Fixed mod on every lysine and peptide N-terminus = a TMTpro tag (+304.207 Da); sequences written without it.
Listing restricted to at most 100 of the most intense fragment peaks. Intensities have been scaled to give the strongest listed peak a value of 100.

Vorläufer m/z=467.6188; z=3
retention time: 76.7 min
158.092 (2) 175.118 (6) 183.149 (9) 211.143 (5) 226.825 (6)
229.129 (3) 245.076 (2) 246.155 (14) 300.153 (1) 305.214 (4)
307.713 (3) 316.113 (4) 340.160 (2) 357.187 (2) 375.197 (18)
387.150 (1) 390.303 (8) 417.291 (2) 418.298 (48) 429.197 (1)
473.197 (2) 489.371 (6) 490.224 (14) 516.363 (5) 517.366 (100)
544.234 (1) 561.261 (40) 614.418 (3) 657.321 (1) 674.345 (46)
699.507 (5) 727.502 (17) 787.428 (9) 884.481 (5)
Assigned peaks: y_1 +R 175.118; y_2 +A 246.155; y_3 +E 375.197; y_4 +D 490.224; y_5 +A 561.261; y_6 +I 674.345; y_7 +I 787.428; y_8 +P 884.481; b_1 +L 418.298; b_2 +V 517.366; b_3 +P 614.418; b_4 +I 727.502; y_1-NH3 158.092; y_2-NH3 229.129; y_3-H2O 357.187; y_4-NH3 473.197; y_5-NH3 544.234; y_6-NH3 657.321; a_1 390.303; a_2 489.371; a_4 699.507; internal PI-CO 183.149; internal PI 211.143; internal DE 245.076; internal IAD 300.153; internal ADE 316.113; internal ADEA 387.150; internal IADE 429.197; tag ion 305.214
Possible sequences:
1. LVPIIADEAR: secure
Modifications: only the fixed ones; Molecular formula: C57[13C]7H110N14[15N]2O18; Error: -1.0 ppm; Share of listed intensity explained: 96%; Backbone bonds with an ion: 9 of 9; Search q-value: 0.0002; Residues whose order the peaks leave open: none

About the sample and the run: The peptides come from proteins digested with trypsin. Analysis was carried out on Orbitrap Fusion Lumos.